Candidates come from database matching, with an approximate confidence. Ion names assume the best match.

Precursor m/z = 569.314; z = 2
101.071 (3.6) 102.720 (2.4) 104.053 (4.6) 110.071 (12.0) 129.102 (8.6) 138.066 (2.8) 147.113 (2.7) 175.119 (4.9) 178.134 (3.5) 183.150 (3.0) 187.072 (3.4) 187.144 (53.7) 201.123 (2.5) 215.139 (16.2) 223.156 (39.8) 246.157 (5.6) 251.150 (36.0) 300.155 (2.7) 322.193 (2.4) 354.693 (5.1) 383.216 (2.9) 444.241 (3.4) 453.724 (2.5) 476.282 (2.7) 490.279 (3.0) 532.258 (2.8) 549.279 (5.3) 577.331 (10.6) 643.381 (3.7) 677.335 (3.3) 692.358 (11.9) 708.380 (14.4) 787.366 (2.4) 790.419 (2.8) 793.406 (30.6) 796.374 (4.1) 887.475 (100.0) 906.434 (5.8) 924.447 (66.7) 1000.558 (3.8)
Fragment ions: 101.07 [Q immonium] | 110.07 [H immonium] | 175.12 [y1] | 223.16 [a2] | 251.15 [b2] | 444.24 [y7(2+)] | 549.28 [y4] | 677.34 [y5] | 790.42 [y6] | 887.48 [y7] | 1000.56 [y8]
Candidate: HLPIQPNYR
Probability correct: 99%
Alternatives: none found
Formula: C52H80N16O13; Calculated monoisotopic mass: 1136.6091 Da; Matched intensity: 43%; Backbone bonds with an ion: 6 of 8; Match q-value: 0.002; Taxon: Cellulophaga lytica
Apparently also in the isolation window: TIMTDTTVTR [z=2] - 215.14 [b2] | 476.28 [y4] | 577.33 [y5] | 692.36 [y6] | 793.41 [y7] | 924.45 [y8]

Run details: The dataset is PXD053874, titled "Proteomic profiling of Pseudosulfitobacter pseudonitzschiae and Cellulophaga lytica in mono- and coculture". The study's record names Cellulophaga lytica and Pseudosulfitobacter pseudonitzschiae. The sample: material: cells from agar colonies; medium: RMAR agar (1.2% agar). The protein sample was treated with trypsin for digestion. Fragment spectra were generated by HCD and measured on Orbitrap Exploris 480.